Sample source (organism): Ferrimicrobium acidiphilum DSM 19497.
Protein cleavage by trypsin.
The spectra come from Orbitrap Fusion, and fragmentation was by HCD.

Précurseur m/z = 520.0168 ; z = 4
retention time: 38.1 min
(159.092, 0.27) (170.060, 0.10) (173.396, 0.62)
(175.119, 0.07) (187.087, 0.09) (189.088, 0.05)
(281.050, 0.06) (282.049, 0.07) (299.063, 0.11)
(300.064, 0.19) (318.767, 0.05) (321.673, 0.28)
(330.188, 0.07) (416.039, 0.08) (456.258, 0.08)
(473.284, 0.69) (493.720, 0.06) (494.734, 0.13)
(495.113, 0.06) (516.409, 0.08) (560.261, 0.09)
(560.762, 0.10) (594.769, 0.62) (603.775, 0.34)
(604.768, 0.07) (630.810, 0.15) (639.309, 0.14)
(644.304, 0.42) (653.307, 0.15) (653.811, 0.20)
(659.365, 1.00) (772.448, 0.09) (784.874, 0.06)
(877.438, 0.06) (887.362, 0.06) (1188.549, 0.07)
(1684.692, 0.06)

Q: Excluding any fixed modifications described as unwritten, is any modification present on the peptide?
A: Modifications to report: none.

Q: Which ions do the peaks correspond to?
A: 159.092 [immonium W], 175.119 [y_1+], 189.088 [b_2+], 321.673 [y_5-NH3++], 330.188 [y_5++], 456.258 [y_4-NH3+], 473.284 [y_4+], 494.734 [b_8++], 560.261 [b_9++], 560.762 [b_9++ isotope], 594.769 [b_10-H2O++], 603.775 [b_10++], 644.304 [b_11-H2O++], 653.307 [b_11++], 653.811 [b_11++ isotope], 659.365 [y_5+], 772.448 [y_6+]

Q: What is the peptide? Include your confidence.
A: TSLPHWHEMSVIWGQLR, very high, 99%

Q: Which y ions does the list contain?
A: y1, y4, y5 and y6.